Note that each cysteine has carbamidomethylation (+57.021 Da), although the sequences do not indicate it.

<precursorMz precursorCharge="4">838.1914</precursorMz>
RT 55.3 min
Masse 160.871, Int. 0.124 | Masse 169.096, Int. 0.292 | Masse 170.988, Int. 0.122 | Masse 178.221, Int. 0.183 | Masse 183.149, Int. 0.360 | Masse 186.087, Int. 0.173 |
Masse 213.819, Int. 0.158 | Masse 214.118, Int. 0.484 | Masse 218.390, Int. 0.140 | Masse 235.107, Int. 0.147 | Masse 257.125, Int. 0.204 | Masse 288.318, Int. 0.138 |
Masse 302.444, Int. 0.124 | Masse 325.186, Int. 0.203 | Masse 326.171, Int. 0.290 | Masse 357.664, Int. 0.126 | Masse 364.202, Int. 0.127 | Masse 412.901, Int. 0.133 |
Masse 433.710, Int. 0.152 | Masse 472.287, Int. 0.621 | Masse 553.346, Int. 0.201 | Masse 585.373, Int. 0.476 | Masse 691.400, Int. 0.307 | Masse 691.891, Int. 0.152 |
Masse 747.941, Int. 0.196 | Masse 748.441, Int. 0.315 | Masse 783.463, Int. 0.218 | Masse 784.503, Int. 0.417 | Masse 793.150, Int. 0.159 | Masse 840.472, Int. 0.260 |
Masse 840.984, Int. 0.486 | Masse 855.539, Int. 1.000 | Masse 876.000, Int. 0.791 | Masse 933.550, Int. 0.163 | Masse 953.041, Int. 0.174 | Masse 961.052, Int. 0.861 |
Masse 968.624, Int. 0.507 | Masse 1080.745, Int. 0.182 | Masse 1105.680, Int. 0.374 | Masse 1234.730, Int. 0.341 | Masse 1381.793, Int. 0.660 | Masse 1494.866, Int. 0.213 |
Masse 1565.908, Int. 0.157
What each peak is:
y4+	472.29
y5+	585.37
y7+	784.50
y8+	855.54
y9+	968.62
y10+	1105.68
y10++	553.35
y11+	1234.73
y12+	1381.79
y12++	691.40
y13+	1494.87
y13++	747.94
y14+	1565.91
y14++	783.46
y16++	876.00
y18++	961.05
b2+	214.12
internal AN	186.09
internal ANA	257.13
internal NPI	325.19
internal PID	326.17
y13++ iso1	748.44
Call: VNPIDFENSEGNLGIANAIFEHLAAKLPISR (prob. 90%)
Calculated monoisotopic mass: 3348.7466 Da
Intensity explained: 70%
Cleavages seen: 13 of 30
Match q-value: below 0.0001
Source protein: Adenylosuccinate lyase (Fjoh_5015, A5F9V7)
Organism: Flavobacterium johnsoniae
Order not fixed by the main ion series: V1-N2, P3-L13, G14-I15, A16-N17, A25-K26, P28-R31

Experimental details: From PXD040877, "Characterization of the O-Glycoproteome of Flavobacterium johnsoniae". The sample material stems from Flavobacterium johnsoniae UW101. Conditions of this sample: strain: UW101; extract: SDS-PAGE gel bands, trypsin digest. The digestion used trypsin. The instrument was Orbitrap Fusion Lumos.